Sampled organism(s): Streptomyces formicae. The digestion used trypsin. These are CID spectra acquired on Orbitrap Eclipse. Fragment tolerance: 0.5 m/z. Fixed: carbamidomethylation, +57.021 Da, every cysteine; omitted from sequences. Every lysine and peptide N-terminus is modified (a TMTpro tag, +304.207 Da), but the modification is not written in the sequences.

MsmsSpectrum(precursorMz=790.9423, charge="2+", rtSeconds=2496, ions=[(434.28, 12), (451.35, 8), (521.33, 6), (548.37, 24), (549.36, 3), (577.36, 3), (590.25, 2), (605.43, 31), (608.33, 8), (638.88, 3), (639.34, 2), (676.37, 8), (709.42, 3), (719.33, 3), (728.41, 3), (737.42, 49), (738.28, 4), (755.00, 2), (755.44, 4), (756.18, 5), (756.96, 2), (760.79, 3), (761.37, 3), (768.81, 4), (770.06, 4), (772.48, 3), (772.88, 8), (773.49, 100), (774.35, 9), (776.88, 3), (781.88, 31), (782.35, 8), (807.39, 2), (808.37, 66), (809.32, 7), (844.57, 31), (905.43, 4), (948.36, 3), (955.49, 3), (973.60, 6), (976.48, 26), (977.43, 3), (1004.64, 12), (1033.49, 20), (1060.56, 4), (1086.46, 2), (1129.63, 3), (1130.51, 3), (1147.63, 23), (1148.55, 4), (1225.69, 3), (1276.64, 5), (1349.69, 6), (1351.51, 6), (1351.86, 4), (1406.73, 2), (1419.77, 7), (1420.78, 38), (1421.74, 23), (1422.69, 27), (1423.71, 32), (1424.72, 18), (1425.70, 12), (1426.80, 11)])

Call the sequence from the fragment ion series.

With a charge of 2+, the precursor at m/z 790.9423 amounts to 1579.870 Da as a neutral molecule.

Here is the y series, read from the C-terminus and starting from water plus a proton (19.018):
y1 451.35: +432.33 = K(+304.21)
y2 548.37: +97.02 = P
y3 605.43: +57.06 = G
y4 676.37: +70.94 = A
y5 773.49: +97.12 = P
y6 844.57: +71.08 = A
y7 973.60: +129.03 = E
y8 1060.56: +86.96 = S
y9 1147.63: +87.07 = S
Step from the last y ion to MH+: 433.25 = E with the terminal +304.21

The b-ion series, read from the N-terminus, with a start of 1.007 (one proton):
b1 434.28: +433.27 = E with the terminal +304.21
b2 521.33: +87.05 = S
b3 608.33: +87.00 = S
b4 737.42: +129.09 = E
b5 808.37: +70.95 = A
b6 905.43: +97.06 = P
b7 976.48: +71.05 = A
b8 1033.49: +57.01 = G
From: last b ion; to: whole peptide (MH+ - H2O); difference: 529.38 = a gap (could be K(+304.21) + P, in either order)

The match is the peptide ESSEAPAGPK. Its calculated mass is 1579.870 Da.

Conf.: 99%
Fragment matches:
m/z 773.49: y5
m/z 808.37: b5
m/z 737.42: b4
m/z 605.43: y3
m/z 844.57: y6
m/z 781.88: p-18^2
m/z 976.48: b7
m/z 548.37: y2
m/z 1147.63: y9
m/z 1033.49: b8
m/z 434.28: b1
m/z 774.35: y5 isotope
m/z 676.37: y4
m/z 451.35: y1
m/z 608.33: b3
m/z 809.32: b5 isotope
m/z 521.33: b2
m/z 973.60: y7
m/z 1060.56: y8
m/z 755.44: y5-18
m/z 738.28: b4 isotope
m/z 905.43: b6
m/z 1148.55: y9 isotope
m/z 977.43: b7 isotope
m/z 709.42: a4
m/z 719.33: b4-18
m/z 1129.63: y9-18
m/z 549.36: y2 isotope
m/z 955.49: y7-18
m/z 590.25: b3-18